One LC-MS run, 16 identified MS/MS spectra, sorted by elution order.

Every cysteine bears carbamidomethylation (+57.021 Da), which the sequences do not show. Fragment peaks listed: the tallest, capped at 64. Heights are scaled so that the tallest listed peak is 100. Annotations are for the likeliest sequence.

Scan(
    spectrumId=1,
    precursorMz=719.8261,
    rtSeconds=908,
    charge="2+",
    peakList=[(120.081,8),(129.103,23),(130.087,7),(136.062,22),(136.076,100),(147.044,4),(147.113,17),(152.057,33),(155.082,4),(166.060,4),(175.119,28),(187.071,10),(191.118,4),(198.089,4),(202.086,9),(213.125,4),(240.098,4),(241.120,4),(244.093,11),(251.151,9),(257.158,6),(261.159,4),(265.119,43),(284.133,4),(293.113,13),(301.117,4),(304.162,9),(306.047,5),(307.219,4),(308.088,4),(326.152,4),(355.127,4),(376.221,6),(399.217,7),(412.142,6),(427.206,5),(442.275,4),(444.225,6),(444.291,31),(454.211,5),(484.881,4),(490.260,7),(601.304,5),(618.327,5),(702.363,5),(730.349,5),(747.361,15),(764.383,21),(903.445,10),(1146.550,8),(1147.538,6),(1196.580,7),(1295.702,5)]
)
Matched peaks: {"y1": 147.113, "y3": 376.221, "y4": 490.260, "y5": 618.327, "y6": 747.361, "y8": 903.445, "y11": 1146.550, "b2": 293.113, "y1-H2O": 129.103, "y1-NH3": 130.087, "y2-H2O": 257.158, "y5-NH3": 601.304, "y6-NH3": 730.349, "a2": 265.119, "internal EG": 187.071, "internal EGG": 244.093, "internal GGEG": 301.117, "immonium Y": 136.076}
Proposed sequence: YEGGEGVEQNTQK (near certain)
Molecular formula: C59H91N17O25 | Calculated monoisotopic mass: 1437.6372 Da | Order not shown by the fragments: Y1-E2, G3-E5, G6-V7, T11-Q12

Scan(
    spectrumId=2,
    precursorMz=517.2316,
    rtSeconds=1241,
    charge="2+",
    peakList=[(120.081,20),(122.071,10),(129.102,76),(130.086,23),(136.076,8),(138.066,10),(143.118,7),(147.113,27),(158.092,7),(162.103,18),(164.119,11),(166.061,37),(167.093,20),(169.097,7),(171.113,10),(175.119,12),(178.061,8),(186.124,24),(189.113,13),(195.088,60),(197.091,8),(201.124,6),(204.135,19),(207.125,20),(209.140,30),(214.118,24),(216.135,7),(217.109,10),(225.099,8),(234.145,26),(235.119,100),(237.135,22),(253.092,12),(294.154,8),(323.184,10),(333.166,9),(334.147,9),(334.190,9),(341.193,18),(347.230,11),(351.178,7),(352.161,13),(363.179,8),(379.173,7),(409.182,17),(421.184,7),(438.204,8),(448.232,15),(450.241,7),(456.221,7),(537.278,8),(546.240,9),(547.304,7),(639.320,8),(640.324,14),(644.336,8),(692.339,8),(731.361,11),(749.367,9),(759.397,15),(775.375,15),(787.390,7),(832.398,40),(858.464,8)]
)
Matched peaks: {"y1": 175.119, "y3": 363.179, "y6": 692.339, "b2": 195.088, "y1-NH3": 158.092, "y5-H2O²⁺": 294.154, "y7-CH4SO": 775.375, "y8-CH4SO": 832.398, "a2": 167.093}
Proposed sequence: HGM[Oxidation]SLEGMR (very likely)
Molecular formula: C40H68N14O14S2 | Calculated monoisotopic mass: 1032.4481 Da | Order not shown by the fragments: H1-G2, S4-E6, G7-M8

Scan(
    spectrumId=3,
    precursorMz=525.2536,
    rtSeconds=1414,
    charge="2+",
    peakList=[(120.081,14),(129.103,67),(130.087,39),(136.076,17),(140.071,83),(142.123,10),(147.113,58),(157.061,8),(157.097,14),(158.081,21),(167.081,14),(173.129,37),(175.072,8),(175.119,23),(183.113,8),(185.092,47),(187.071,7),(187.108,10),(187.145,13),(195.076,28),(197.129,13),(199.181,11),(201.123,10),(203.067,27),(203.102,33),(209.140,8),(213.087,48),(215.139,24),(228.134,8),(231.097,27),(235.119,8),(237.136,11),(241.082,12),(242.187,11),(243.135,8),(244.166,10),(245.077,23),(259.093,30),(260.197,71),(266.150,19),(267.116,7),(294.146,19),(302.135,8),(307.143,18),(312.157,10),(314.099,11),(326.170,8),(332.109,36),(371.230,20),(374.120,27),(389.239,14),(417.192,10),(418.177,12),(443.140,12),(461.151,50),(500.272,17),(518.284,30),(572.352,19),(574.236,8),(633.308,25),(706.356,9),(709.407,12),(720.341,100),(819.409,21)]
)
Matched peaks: {"y1": 147.113, "y2": 260.197, "y3": 389.239, "y4": 518.284, "y5": 633.308, "y6": 720.341, "y7": 819.409, "b2": 231.097, "y1-H2O": 129.103, "y1-NH3": 130.087, "y2-H2O": 242.187, "y3-H2O": 371.230, "y4-H2O": 500.272, "b2-H2O": 213.087, "b3-H2O": 312.157, "a2": 203.102, "internal VSD": 302.135, "internal SDE-H2O": 314.099, "internal SDE": 332.109, "internal DEE": 374.120, "internal SDEE": 461.151}
Proposed sequence: ETVSDEELK (near certain)
Molecular formula: C43H72N10O20 | Calculated monoisotopic mass: 1048.4924 Da | Order not shown by the fragments: E1-T2

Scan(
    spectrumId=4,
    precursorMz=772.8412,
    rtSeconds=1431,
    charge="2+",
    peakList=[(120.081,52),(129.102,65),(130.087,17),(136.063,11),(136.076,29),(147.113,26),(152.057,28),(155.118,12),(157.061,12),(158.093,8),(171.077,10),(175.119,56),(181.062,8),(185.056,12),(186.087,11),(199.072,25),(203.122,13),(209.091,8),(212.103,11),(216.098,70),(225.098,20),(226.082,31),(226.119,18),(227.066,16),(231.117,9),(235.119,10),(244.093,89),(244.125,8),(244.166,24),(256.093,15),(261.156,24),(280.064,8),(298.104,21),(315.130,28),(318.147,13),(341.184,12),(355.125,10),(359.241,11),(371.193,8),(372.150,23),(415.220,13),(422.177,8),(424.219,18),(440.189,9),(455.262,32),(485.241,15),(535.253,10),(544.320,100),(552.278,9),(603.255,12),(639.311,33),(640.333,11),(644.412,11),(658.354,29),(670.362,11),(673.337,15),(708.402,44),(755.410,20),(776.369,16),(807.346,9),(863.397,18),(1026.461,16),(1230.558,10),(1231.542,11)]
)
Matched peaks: {"y1": 147.113, "y2": 261.156, "y3": 424.219, "y4": 552.278, "y5": 639.311, "y6": 776.369, "y7": 863.397, "y8": 1026.461, "y10": 1230.558, "b2": 244.093, "b3": 315.130, "b4": 372.150, "y1-H2O": 129.102, "y1-NH3": 130.087, "y4-NH3": 535.253, "b2-H2O": 226.082, "b2-NH3": 227.066, "b3-NH3": 298.104, "b4-NH3": 355.125, "a2": 216.098, "internal SH": 225.098, "internal SHSQ": 440.189, "immonium F": 120.081, "immonium Y": 136.076}
Proposed sequence: NEAGFYSHSQYNK (near certain)
Molecular formula: C68H93N19O23 | Calculated monoisotopic mass: 1543.6692 Da | Order not shown by the fragments: N1-E2

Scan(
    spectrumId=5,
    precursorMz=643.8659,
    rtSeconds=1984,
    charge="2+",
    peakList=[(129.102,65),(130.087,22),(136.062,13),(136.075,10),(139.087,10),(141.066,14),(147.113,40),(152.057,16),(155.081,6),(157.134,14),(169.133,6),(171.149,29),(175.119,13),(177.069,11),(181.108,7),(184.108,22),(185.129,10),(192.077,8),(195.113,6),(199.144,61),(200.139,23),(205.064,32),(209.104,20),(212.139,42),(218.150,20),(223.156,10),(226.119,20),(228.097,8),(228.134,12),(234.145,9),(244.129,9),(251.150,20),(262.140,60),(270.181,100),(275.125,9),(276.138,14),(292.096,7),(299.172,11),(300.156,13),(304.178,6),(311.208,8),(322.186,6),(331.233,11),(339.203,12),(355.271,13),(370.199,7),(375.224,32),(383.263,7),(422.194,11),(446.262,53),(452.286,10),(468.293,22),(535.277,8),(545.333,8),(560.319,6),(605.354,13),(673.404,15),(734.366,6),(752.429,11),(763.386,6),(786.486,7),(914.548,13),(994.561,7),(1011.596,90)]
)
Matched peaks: {"y1": 175.119, "y5": 560.319, "y6": 673.404, "y7": 786.486, "y9": 914.548, "y10": 1011.596, "b2": 276.138, "y10-NH3": 994.561, "b2-CH4SO": 212.139}
Proposed sequence: M[Oxidation]KPGAILINASR (very likely)
Molecular formula: C55H99N17O16S | Calculated monoisotopic mass: 1285.7176 Da | Order not shown by the fragments: M1-K2, G4-A5, I8-S11
Further peaks fit a co-eluting peptide: M[Oxidation]GSEIFHHLAK, 2+, precursor 643.32. Ions: y1 147.113, b2 205.064, y2 218.150, b3 292.096, y3 331.233, y4 468.293, y5 605.354

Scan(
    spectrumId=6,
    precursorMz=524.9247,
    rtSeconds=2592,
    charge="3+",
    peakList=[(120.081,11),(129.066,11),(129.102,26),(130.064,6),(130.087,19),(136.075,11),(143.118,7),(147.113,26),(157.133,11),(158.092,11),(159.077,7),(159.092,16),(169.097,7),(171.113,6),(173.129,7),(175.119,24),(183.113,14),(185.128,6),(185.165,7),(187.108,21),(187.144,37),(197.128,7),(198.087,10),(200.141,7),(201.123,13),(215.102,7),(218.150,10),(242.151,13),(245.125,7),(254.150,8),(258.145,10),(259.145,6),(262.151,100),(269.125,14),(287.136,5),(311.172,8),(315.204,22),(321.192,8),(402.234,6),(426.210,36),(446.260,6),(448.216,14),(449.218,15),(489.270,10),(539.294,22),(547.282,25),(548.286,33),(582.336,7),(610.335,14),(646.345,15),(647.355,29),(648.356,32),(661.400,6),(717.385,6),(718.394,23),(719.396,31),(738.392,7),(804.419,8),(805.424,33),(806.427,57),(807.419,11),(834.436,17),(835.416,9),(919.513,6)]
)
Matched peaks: {"y1": 147.113, "y2": 218.150, "y3": 315.204, "y4": 402.234, "y5": 489.270, "b4": 426.210, "b5": 539.294, "b6": 610.335, "b7": 738.392, "y1-H2O": 129.102, "y1-NH3": 130.087, "y2-H2O": 200.141, "y2-NH3": 201.123, "a6": 582.336, "immonium W": 159.092}
Proposed sequence: RPGDIAQCWSSPAK (near certain)
Molecular formula: C67H105N21O21S | Calculated monoisotopic mass: 1571.7515 Da | Order not shown by the fragments: R1-D4, C8-W9

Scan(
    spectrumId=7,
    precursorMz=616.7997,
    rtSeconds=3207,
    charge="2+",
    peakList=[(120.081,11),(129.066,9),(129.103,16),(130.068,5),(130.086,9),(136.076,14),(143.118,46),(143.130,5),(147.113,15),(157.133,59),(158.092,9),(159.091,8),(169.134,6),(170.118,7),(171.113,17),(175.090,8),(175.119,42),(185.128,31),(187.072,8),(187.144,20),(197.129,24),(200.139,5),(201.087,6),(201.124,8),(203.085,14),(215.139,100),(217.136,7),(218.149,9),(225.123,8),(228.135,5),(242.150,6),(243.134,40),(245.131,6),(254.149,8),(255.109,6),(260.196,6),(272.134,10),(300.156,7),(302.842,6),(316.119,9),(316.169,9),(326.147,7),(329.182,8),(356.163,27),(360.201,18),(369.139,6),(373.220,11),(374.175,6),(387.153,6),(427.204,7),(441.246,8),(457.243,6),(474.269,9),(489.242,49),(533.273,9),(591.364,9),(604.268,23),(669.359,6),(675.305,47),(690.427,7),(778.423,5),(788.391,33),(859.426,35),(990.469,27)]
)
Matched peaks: {"y1": 175.119, "y3": 360.201, "y4": 489.242, "y5": 604.268, "y6": 675.305, "y7": 788.391, "y8": 859.426, "y9": 990.469, "b2": 243.134, "b3": 374.175, "y1-NH3": 158.092, "y2-NH3": 272.134, "b2-H2O": 225.123, "b3-H2O": 356.163, "b4-H2O": 427.204, "a2": 215.139, "internal AL-CO": 157.133, "internal MA-CO": 175.090, "internal AL": 185.128, "internal AD": 187.072, "internal EA": 201.087, "internal MA": 203.085, "internal IM-CO": 217.136, "internal IM": 245.131, "internal LAD": 300.156, "internal IMA": 316.169, "internal ADEA": 387.153}
Proposed sequence: EIMALADEANR (near certain)
Molecular formula: C50H85N15O19S | Calculated monoisotopic mass: 1231.5867 Da | Order not shown by the fragments: E1-I2, A9-N10

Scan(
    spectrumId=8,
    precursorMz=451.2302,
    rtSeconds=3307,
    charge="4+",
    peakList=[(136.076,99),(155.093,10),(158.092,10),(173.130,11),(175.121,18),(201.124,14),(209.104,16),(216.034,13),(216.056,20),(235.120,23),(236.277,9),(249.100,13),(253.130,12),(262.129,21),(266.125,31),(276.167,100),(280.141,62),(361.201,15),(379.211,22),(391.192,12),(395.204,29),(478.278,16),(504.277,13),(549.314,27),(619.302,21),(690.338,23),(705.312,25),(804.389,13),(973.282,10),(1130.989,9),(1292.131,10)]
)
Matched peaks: {"y2": 253.130, "y4": 395.204, "y10²⁺": 549.314, "b6": 705.312, "b7": 804.389, "y2-H2O": 235.120, "internal AAH": 280.141, "immonium Y": 136.076}
Proposed sequence: TSNHHQVVIDYLAAHP (very likely)
Molecular formula: C80H120N24O24 | Calculated monoisotopic mass: 1800.8907 Da | Order not shown by the fragments: T1-Q6, V8-L12, H15-P16

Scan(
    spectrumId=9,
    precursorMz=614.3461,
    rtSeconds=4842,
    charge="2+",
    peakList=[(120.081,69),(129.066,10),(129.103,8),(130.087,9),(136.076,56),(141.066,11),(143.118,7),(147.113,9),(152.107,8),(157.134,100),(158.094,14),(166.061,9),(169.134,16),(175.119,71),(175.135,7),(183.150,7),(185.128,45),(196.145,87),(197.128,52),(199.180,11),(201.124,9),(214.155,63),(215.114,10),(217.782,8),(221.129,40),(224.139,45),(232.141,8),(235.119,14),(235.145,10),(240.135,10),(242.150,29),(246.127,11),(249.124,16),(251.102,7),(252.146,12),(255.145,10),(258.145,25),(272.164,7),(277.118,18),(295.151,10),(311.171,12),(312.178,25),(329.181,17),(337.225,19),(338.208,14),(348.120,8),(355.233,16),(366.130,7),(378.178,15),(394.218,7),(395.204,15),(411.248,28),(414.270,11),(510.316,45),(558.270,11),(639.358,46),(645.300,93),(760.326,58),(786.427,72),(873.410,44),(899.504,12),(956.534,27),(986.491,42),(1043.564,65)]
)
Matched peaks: {"y1": 175.119, "y2": 312.178, "y3": 411.248, "y4": 510.316, "y5": 639.358, "y6": 786.427, "y7": 899.504, "y8": 956.534, "y9": 1043.564, "b2": 185.128, "b3": 272.164, "b4": 329.181, "y1-NH3": 158.094, "y2-NH3": 295.151, "y3-NH3": 394.218, "b4-H2O": 311.171, "a2": 157.134, "internal LS": 201.124, "internal LSG-H2O": 240.135, "internal FE-CO": 249.124, "internal LSG": 258.145, "internal FE": 277.118, "immonium F": 120.081}
Proposed sequence: ALSGLFEVVHR (near certain)
Molecular formula: C56H90N16O15 | Calculated monoisotopic mass: 1226.6772 Da | Order not shown by the fragments: A1-L2
Further peaks fit a co-eluting peptide: QLLLDSYYGR, 2+, precursor 614.32. Ions: y2 232.141, b2 242.150, b3 355.233, y3 395.204, y4 558.270, y5 645.300, y6 760.326, y7 873.410, y8 986.491

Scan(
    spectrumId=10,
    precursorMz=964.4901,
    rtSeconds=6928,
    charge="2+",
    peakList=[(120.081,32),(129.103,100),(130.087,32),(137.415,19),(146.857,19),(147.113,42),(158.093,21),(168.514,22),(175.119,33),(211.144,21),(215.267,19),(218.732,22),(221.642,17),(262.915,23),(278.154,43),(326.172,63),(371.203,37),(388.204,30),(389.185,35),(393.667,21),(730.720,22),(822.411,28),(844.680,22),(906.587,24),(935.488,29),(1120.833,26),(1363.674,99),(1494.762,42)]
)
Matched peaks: {"y1": 147.113, "y2": 278.154, "y12": 1363.674, "b3": 371.203, "b7": 822.411, "b8": 935.488, "y1-H2O": 129.103, "y1-NH3": 130.087, "y3-H2O": 388.204, "y3-NH3": 389.185}
Proposed sequence: DVRPPQELISAMNAQMK (very likely)
Molecular formula: C81H138N24O26S2 | Calculated monoisotopic mass: 1926.9656 Da | Order not shown by the fragments: D1-R3, Q6-E7, I9-Q15

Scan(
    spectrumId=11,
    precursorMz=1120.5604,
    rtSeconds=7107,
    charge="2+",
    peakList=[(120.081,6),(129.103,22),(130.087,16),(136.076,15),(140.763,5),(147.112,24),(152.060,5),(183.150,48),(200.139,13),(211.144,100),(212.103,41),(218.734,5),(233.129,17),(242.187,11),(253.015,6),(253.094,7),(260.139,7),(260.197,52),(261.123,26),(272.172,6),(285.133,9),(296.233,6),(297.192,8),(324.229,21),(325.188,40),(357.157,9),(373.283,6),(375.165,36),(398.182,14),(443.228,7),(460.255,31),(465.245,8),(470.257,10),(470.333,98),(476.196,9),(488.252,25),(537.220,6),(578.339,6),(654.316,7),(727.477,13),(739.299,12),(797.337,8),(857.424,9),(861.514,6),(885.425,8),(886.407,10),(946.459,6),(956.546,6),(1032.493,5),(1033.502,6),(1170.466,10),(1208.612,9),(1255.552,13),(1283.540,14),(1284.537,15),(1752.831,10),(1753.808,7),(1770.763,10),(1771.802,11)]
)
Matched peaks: {"y1": 147.112, "y2": 260.197, "y3": 373.283, "y4": 470.333, "y7": 727.477, "y9": 956.546, "y11": 1208.612, "b2": 261.123, "b3": 375.165, "b4": 488.252, "b7": 885.425, "b8": 1032.493, "b15": 1770.763, "y1-H2O": 129.103, "y1-NH3": 130.087, "y2-H2O": 242.187, "y9-NH3²⁺": 470.257, "b3-H2O": 357.157, "a2": 233.129, "a4": 460.255, "a7": 857.424, "internal LP-CO": 183.150, "internal LP": 211.144, "internal PN": 212.103, "internal HD": 253.094, "internal HF": 285.133, "internal LPL": 324.229, "internal PNL": 325.188, "internal PYH": 398.182, "internal HFHD": 537.220, "internal PYHFHD": 797.337, "immonium F": 120.081, "immonium Y": 136.076, "b8 13C": 1033.502}
Proposed sequence: YPNLPYHFHDNDSGLPLIK (near certain)
Molecular formula: C105H150N26O29 | Calculated monoisotopic mass: 2239.1062 Da | Order not shown by the fragments: Y1-P2, P5-H7, H9-D10, N11-D12, S13-L15

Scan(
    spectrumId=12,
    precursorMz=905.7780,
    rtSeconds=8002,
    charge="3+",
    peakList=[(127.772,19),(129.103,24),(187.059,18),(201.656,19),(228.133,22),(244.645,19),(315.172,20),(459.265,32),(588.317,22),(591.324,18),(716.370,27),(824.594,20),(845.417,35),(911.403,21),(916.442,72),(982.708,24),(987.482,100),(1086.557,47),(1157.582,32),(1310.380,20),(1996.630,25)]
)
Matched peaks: {"y4": 459.265, "y5": 588.317, "y6": 716.370, "y7": 845.417, "y8": 916.442, "y9": 987.482, "y10": 1086.557, "y11": 1157.582, "b9-H2O": 911.403, "internal NL": 228.133}
Proposed sequence: LCVGHSSTSISAGLGMAVAAEQENLGR (very likely)
Molecular formula: C111H187N35O40S2 | Calculated monoisotopic mass: 2714.3116 Da | Order not shown by the fragments: L1-M16, N24-R27

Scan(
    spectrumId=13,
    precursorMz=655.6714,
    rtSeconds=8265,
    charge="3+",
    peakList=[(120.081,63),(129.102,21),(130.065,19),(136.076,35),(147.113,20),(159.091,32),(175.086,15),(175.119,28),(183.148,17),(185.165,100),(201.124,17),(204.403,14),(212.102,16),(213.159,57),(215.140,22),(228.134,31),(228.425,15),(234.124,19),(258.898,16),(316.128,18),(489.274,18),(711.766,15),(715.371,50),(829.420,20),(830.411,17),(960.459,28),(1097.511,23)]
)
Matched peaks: {"y1": 175.119, "y4": 489.274, "y6": 715.371, "y7": 829.420, "y8": 960.459, "y9": 1097.511, "b2": 213.159, "b14-NH3²⁺": 830.411, "a2": 185.165, "internal LS": 201.124, "internal NP": 212.102, "internal IN": 228.134, "internal EW": 316.128, "immonium W": 159.091}
Proposed sequence: VLEWINLHMNPELSNR (very likely)
Molecular formula: C87H137N25O25S | Calculated monoisotopic mass: 1963.9938 Da | Order not shown by the fragments: V1-L2, E3-L7, P11-E12, L13-N15

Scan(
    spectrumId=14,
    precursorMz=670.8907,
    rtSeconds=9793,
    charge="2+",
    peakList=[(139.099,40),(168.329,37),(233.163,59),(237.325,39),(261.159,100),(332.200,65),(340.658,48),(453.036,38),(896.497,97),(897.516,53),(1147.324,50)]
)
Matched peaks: {"y7": 896.497, "b2": 261.159, "b3": 332.200, "a2": 233.163}
Proposed sequence: LFAIPEVLWPR (very likely)
Molecular formula: C67H101N15O14 | Calculated monoisotopic mass: 1339.7652 Da | Order not shown by the fragments: L1-F2, P5-R11

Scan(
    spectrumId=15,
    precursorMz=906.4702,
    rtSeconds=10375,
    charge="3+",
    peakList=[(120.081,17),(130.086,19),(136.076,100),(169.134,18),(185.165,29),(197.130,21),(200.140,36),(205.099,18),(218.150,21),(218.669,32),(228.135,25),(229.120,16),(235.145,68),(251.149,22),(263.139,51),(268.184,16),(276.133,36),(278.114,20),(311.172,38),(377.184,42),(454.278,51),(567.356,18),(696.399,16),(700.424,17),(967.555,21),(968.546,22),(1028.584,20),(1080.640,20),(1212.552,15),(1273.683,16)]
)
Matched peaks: {"y4": 454.278, "y5": 567.356, "y6": 696.399, "y9": 967.555, "y10": 1080.640, "b2": 263.139, "b3": 377.184, "y1-NH3": 130.086, "a2": 235.145, "internal PV-CO": 169.134, "internal PV": 197.130, "internal NI-CO": 200.140, "internal NI": 228.135, "internal IH": 251.149, "internal YN": 278.114, "internal PVN": 311.172, "immonium Y": 136.076}
Proposed sequence: VYNIGNGSPVNLMDYISALEIHLGK (very likely)
Molecular formula: C122H193N31O37S | Calculated monoisotopic mass: 2716.3894 Da | Order not shown by the fragments: V1-Y2, I4-Y15, S17-L19, H22-K25

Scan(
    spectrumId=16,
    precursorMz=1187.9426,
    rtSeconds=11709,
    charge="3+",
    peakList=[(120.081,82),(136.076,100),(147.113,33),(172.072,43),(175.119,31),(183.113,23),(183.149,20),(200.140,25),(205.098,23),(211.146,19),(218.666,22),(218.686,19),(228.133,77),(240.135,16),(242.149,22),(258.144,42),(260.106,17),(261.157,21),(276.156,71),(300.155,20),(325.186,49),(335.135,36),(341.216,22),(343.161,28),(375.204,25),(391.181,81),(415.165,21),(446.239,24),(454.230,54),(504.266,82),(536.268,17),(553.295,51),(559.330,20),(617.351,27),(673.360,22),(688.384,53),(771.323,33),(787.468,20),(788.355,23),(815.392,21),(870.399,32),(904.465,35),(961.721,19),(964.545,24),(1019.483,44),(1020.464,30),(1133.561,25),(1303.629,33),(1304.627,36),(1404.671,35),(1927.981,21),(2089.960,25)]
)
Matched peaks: {"y1": 147.113, "y2": 276.156, "y3": 391.181, "y4": 504.266, "y5": 617.351, "y6": 688.384, "y8": 904.465, "y9": 1019.483, "y12": 1303.629, "y13": 1404.671, "b2": 172.072, "b3": 335.135, "b7": 788.355, "y2-H2O": 258.144, "b4-NH3": 415.165, "b7-NH3": 771.323, "b8-NH3": 870.399, "internal PL-CO": 183.149, "internal LN-CO": 200.140, "internal PL": 211.146, "internal LN": 228.133, "internal QL": 242.149, "internal MQ": 260.106, "internal DAL": 300.155, "internal PLN": 325.186, "internal IIN": 341.216, "internal NEV": 343.161, "internal FLN": 375.204, "internal INAF": 446.239, "internal PLNE": 454.230, "internal PLNEV": 553.295, "immonium F": 120.081, "immonium Y": 136.076, "y12 13C": 1304.627}
Proposed sequence: GNYPLNEVIINAFLNLMQLTGNLDTDALLDEK (very likely)
Molecular formula: C158H253N39O52S | Calculated monoisotopic mass: 3560.8073 Da | Order not shown by the fragments: G1-N2, P4-E7, V8-L19, G21-L23, T25-D26

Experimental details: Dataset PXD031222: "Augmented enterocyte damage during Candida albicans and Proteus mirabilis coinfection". Species listed for the study: Candida albicans and Proteus mirabilis HI4320. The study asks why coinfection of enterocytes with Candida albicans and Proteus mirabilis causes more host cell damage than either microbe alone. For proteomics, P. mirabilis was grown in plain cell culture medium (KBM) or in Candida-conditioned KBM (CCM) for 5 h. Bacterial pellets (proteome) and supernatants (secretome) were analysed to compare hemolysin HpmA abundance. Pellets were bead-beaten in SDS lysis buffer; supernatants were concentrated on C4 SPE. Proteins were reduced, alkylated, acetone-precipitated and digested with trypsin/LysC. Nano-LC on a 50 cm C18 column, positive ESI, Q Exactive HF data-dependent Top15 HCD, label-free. The protein sample was treated with trypsin for digestion. Measured on Q Exactive HF.